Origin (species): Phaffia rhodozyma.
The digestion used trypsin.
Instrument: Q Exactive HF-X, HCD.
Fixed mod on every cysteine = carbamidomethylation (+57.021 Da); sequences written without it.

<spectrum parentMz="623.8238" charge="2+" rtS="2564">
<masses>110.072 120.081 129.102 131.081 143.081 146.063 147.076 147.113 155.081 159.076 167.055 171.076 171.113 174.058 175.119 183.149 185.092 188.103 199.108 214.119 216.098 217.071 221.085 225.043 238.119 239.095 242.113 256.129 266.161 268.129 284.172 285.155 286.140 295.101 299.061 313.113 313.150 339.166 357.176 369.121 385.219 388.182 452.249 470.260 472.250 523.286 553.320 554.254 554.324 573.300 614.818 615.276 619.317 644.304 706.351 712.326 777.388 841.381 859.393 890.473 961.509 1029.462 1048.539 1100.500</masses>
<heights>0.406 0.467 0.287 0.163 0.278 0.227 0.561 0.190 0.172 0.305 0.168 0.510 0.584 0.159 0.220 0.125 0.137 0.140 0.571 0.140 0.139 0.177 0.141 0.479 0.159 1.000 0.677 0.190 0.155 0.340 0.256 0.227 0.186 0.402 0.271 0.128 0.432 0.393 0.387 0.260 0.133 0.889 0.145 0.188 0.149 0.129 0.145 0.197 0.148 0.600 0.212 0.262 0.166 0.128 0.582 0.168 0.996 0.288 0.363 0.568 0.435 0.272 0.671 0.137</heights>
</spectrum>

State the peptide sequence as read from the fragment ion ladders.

Precursor record: m/z 623.8238 | charge 2+ | neutral mass 1245.633 Da.

y series, read from the C-terminus, beginning at water plus a proton (19.018):
y1 147.113: +128.095 = K
y2 284.172: +137.059 = H
y3 385.219: +101.047 = T
y4 472.250: +87.031 = S
y5 619.317: +147.067 = F
y6 706.351: +87.034 = S
y7 777.388: +71.037 = A
y8 890.473: +113.085 = L/I
y9 961.509: +71.036 = A
y10 1048.539: +87.030 = S
MH+ minus the last y ion: 198.10 = a gap that may be P + T (this step gives no order)

In the b series, reading runs from the N-terminus and begins at a proton (1.007):
b2 199.108: +198.101 = a gap that may be P + T (this step gives no order)
b3 286.140: +87.032 = S
b4 357.176: +71.036 = A
b5 470.260: +113.084 = L/I

Partial sequence: <198.101>SALASFSTHK. L = Leu or Ile.

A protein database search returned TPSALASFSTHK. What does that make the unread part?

TP accounts for the 198.101 gap (calc. 198.100).
Total: 1245.635 Da calculated, 1245.633 Da from the precursor.

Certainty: confident
Identified fragments:
m/z 110.072: imm H
m/z 120.081: imm F
m/z 129.102: y1-H2O
m/z 131.081: int(SA-CO)
m/z 147.113: y1
m/z 159.076: int(SA)
m/z 171.113: a2
m/z 185.092: int(PS)
m/z 199.108: b2
m/z 238.119: int(PSA-H2O)
m/z 256.129: int(PSA)
m/z 266.161: y2-H2O
m/z 268.129: b3-H2O
m/z 284.172: y2
m/z 286.140: b3
m/z 339.166: b4-H2O
m/z 357.176: b4
m/z 385.219: y3
m/z 452.249: b5-H2O
m/z 470.260: b5
m/z 472.250: y4
m/z 523.286: b6-H2O
m/z 573.300: y11^2
m/z 614.818: precursor-H2O^2
m/z 619.317: y5
m/z 706.351: y6
m/z 777.388: y7
m/z 890.473: y8
m/z 961.509: y9
m/z 1048.539: y10